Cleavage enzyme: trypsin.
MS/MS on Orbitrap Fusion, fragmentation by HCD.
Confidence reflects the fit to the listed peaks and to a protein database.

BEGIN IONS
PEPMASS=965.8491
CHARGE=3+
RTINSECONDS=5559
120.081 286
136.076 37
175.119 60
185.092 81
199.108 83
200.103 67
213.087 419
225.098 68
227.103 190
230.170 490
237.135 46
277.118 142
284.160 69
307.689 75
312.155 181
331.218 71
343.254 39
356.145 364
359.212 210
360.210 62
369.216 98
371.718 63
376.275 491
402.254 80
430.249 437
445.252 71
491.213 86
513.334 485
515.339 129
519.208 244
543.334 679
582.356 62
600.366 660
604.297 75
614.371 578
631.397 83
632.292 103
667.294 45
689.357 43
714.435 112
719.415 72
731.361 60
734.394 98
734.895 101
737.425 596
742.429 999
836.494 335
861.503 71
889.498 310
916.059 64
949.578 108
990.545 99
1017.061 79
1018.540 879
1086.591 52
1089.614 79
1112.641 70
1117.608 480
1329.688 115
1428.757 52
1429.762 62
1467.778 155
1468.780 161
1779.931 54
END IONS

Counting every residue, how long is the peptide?
It contains 21 residues.

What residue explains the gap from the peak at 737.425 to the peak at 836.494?
gap=99.069; residue=valine (V); residue mass=99.068

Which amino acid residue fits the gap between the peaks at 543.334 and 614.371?
Peak-to-peak difference 71.037; matches alanine (A), residue mass 71.037.

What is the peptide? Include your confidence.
{"(tmt)-EAIAQFEVPDVPEEYIVHSHK(tmt)": "99%"}

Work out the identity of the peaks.
120.08  imm F
136.08  imm Y
185.09  int PD-CO
199.11  int PE-CO
200.10  int AQ
213.09  int PD
225.10  int HS
227.10  int PE
230.17  whole tag
237.14  int VH
277.12  int FE
312.16  int VPD
331.22  a1+
356.15  int PEE
359.21  b1+
360.21  y4-H2O++
369.22  y4++
376.28  y1+
402.25  a2+
430.25  b2+
513.33  y2+
515.34  a3+
519.21  int PEEY
543.33  b3+
582.36  y3-H2O+
600.37  y3+
614.37  b4+
632.29  int PEEYI
667.29  int PDVPEE
714.44  a5+
719.42  y4-H2O+
731.36  int PEEYIV
734.39  y10++
734.90  y10++ isotope
737.43  y4+
742.43  b5+
836.49  y5+
861.50  a6+
889.50  b6+
949.58  y6+
990.55  a7+
1018.54  b7+
1089.61  a8+
1112.64  y7+
1117.61  b8+
1329.69  b10+
1428.76  b11+
1429.76  b11+ isotope
1467.78  y10+
1468.78  y10+ isotope

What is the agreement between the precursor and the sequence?
By calculation the m/z is 965.8479, which means an error of +1.2 ppm.

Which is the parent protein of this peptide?
GEO09167p1 (Nph, Q9VAC4), residues 15 to 35.